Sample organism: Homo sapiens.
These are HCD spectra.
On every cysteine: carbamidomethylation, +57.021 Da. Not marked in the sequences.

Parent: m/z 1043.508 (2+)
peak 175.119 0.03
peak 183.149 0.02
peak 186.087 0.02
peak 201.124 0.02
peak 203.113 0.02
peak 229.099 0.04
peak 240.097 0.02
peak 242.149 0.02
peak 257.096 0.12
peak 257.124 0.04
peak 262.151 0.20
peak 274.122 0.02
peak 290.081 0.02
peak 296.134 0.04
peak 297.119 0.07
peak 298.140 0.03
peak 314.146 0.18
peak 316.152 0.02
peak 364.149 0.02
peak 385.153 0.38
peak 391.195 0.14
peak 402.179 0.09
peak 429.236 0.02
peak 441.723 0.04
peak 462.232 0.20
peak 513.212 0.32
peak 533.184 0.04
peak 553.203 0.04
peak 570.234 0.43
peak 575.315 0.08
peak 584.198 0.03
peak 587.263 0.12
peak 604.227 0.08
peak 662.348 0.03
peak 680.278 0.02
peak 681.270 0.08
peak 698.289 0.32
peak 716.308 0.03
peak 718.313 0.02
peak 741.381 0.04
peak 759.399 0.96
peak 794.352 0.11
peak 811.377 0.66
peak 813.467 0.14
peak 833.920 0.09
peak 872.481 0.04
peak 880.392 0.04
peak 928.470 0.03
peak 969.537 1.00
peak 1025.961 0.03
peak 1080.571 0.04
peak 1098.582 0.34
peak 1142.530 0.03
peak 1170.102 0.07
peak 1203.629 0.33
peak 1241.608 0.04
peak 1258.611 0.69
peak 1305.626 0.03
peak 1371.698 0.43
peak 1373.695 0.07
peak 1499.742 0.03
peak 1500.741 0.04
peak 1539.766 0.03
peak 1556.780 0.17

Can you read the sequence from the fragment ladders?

Charge 2+ and m/z 1043.508 put the neutral mass of the precursor at 2085.001 Da.

We read the y series from the C-terminus, starting from water plus a proton (19.018):
y1 175.119: +156.101 = R
y2 262.151: +87.032 = S
y3 391.195: +129.044 = E
y4 462.232: +71.037 = A
y5 575.315: +113.083 = L/I
y6 662.348: +87.033 = S
y7 759.399: +97.051 = P
y8 872.481: +113.082 = L/I
y9 969.537: +97.056 = P
y10 1098.582: +129.045 = E
y11 1258.611: +160.029 = C(+57.02)
y12 1371.698: +113.087 = L/I
y13 1499.742: +128.044 = Q
y14 1556.780: +57.038 = G
Between the last y ion and the whole peptide (MH+): 529.23 = an unread stretch

We read the b series from the N-terminus, starting from a proton (1.007):
b2 274.122: +273.115 = perhaps C(+57.02) + L/I, or S + W (order unknown)
b3 402.179: +128.057 = Q
b5 587.263: +185.084 = perhaps A + N, or G + Q (order unknown)

Joining the ladders at b 402.179 and y 1556.780: 128.06 = Q

The steps fix (273.115 Da)QQGQLCEPLPSLAESR, where a mass stands for residues that they leave open. Leu and Ile weigh the same, so both are written L.

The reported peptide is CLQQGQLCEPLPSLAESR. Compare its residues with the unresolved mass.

273.115: C[+57.0215]L, 273.115 by calculation
The peptide's calculated mass is 2084.998 Da.

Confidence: 99%
Peak labels: {"175.119": "y1", "186.087": "int. QG", "201.124": "int. SL", "242.149": "int. LQ", "257.124": "int. QQ", "262.151": "y2", "274.122": "b2", "290.081": "int. CE", "314.146": "int. QQG", "385.153": "b3-17", "391.195": "y3", "402.179": "b3", "462.232": "y4", "513.212": "b4-17", "570.234": "b5-17", "575.315": "y5", "587.263": "b5", "662.348": "y6", "698.289": "b6-17", "741.381": "y7-18", "759.399": "y7", "811.377": "b7-17", "833.920": "y15-18^2+", "872.481": "y8", "969.537": "y9", "1080.571": "y10-18", "1098.582": "y10", "1258.611": "y11", "1371.698": "y12", "1499.742": "y13", "1500.741": "y13 iso1", "1556.780": "y14"}